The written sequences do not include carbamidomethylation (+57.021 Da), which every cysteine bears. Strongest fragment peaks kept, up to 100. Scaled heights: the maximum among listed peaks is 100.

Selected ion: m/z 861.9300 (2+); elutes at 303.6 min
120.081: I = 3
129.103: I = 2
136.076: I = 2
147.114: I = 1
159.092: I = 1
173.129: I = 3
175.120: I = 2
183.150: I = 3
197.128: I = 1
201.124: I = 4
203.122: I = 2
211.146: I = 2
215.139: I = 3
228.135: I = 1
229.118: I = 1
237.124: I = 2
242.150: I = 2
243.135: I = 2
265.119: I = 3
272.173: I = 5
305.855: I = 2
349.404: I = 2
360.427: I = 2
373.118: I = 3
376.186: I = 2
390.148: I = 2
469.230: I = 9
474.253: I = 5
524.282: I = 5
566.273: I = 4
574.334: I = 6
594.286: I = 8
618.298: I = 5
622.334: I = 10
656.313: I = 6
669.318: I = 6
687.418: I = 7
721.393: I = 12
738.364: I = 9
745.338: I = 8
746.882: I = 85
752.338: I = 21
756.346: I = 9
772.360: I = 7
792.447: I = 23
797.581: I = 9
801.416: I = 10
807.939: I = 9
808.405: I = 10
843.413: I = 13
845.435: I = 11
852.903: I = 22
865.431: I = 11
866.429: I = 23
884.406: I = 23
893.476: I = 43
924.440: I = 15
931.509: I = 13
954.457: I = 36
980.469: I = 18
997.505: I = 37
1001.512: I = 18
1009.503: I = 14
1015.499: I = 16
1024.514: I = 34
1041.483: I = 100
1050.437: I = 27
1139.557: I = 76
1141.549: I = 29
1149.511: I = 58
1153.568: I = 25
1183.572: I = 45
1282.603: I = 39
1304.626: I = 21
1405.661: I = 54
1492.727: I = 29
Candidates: {"MVPLEEMTAVFNSVR": "secure, 99%"}
Theoretical neutral mass: 1721.8481 Da | Precursor error: -1.5 ppm | Intensity explained: 27%
Marked peaks:
120.081 imm(F)
175.120 y1
203.122 a2
469.230 int. PLEE
622.334 y5
721.393 y6
738.364 y13-NH3²⁺
746.882 y13²⁺
792.447 y7
893.476 y8
1024.514 y9
1153.568 y10
1282.603 y11
1492.727 y13

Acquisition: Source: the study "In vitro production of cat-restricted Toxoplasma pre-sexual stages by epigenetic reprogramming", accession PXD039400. Species listed for the study: Homo sapiens and Toxoplasma gondii RH. Conditions of this sample: strain: RH AP2XII-1 mAID / AP2XI-2 mAID; material: infected human foreskin fibroblast cells; genotype: AP2XII-1 and AP2XI-2 conditional double knockdown (auxin-inducible degron); treatment: indole-3-acetic acid (AP2 depletion); time: 48 h; medium: DMEM with 10% fetal bovine serum. Proteins were subjected to digestion with trypsin. What were the spectra measured on? Q Exactive HF.